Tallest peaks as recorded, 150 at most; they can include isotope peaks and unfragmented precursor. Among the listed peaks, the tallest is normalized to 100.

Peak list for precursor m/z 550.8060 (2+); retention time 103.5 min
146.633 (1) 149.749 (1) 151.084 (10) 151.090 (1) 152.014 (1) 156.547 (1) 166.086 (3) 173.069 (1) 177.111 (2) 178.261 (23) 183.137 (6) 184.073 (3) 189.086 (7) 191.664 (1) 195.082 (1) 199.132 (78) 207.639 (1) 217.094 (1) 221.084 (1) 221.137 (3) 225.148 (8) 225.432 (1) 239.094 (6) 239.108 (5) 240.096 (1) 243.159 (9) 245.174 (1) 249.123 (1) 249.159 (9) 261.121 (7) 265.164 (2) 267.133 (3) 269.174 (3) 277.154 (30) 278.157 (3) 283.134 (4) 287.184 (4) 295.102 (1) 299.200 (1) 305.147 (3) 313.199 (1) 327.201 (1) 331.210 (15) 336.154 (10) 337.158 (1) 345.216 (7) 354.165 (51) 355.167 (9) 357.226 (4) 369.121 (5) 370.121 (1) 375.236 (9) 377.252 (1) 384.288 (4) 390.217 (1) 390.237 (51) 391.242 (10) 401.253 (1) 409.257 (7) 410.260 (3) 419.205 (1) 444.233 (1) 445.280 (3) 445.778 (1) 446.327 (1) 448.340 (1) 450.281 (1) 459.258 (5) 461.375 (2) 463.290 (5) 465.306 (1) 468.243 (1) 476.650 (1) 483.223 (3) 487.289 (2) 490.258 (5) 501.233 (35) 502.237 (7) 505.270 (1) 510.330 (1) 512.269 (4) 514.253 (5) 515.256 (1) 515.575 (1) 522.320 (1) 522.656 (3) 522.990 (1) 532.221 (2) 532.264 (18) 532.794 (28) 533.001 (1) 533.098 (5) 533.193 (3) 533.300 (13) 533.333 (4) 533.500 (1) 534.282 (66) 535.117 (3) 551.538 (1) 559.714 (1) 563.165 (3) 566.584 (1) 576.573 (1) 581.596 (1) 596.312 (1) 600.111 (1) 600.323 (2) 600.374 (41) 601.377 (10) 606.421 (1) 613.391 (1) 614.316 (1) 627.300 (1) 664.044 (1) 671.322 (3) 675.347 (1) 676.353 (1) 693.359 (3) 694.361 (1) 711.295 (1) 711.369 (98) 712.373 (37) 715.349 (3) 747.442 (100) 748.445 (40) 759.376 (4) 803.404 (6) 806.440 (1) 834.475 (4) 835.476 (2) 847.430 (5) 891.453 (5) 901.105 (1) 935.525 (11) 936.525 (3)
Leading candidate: LYIPIFSTF
Confidence: 99%
Elemental formula: C57H81N9O13
Theoretical neutral mass: 1099.5954 Da
Mass error: +1.9 ppm
Cleavages seen: 7 of 8
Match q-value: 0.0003
From protein: Myotubularin-related protein 12 (MTMR12, Q9C0I1)
Protein positions: 484-492
Neutral mass: 1099.597 Da
Order not shown by the fragments: L1-Y2
Labelled peaks: 166.086 [y1]; 189.086 [int ST]; 249.123 [y2-H2O]; 249.159 [a2]; 267.133 [y2]; 277.154 [b2]; 278.157 [b2 isotope]; 336.154 [y3-H2O]; 337.158 [y3-H2O isotope]; 354.165 [y3]; 355.167 [y3 isotope]; 390.237 [b3]; 391.242 [b3 isotope]; 483.223 [y4-H2O]; 487.289 [b4]; 501.233 [y4]; 502.237 [y4 isotope]; 596.312 [y5-H2O]; 600.374 [b5]; 601.377 [b5 isotope]; 614.316 [y5]; 693.359 [y6-H2O]; 694.361 [y6-H2O isotope]; 711.369 [y6]; 712.373 [y6 isotope]; 747.442 [b6]; 748.445 [b6 isotope]; 806.440 [y7-H2O]; 834.475 [b7]; 835.476 [b7 isotope]; 935.525 [b8]; 936.525 [b8 isotope]

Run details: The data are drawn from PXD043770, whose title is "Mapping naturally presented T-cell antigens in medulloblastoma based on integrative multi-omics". The sample is from Homo sapiens. The sample: material: brain tumor tissue; clinical group: medulloblastoma; extract: HLA class I immunoprecipitation (W6/32). Keep in mind that nobody digested this sample with a protease before measuring it. Tandem mass spectra were obtained on Orbitrap Fusion Lumos by means of CID fragmentation.